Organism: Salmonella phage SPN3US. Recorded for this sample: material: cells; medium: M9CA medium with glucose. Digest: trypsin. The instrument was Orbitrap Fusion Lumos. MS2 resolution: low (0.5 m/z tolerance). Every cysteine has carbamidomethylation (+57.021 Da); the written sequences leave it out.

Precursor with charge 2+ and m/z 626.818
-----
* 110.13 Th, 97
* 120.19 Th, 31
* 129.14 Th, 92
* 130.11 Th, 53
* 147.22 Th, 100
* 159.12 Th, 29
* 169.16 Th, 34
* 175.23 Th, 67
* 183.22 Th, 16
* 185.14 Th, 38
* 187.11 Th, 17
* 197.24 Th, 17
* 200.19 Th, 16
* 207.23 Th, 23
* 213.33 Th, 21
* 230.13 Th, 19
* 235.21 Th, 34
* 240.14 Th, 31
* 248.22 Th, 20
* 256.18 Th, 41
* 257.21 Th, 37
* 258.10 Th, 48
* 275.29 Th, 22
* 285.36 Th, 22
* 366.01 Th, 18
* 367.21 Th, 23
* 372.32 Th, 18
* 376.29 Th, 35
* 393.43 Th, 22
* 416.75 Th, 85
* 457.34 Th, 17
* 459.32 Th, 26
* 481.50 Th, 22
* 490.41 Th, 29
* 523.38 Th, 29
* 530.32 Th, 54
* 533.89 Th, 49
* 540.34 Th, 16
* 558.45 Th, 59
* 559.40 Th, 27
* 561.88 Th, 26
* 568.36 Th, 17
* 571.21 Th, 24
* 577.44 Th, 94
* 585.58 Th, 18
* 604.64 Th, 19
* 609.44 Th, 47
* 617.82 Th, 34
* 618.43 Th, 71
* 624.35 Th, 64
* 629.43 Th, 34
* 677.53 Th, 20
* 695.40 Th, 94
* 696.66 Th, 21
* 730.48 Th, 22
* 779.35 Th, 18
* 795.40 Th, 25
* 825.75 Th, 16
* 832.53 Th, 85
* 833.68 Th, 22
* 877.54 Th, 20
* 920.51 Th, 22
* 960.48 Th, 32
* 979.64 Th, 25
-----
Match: VSSFHATFTQK
Reliability: very high
Mods: none
Share of listed intensity explained: 54%
Backbone bonds with an ion: 10 of 10
Peak labels: 110.13: imm H, 120.19: imm F, 129.14: y1-H2O, 147.22: y1, 159.12: a2, 169.16: b2-H2O, 187.11: b2, 256.18: b3-H2O, 275.29: y2, 376.29: y3, 416.75: y7++, 523.38: y4, 533.89: y9++, 540.34: b5-H2O, 558.45: b5, 559.40: b5 13C, 577.44: y10++, 617.82: precursor-H2O++, 624.35: y5, 629.43: b6, 695.40: y6, 730.48: b7, 832.53: y7, 833.68: y7 13C, 877.54: b8, 979.64: y8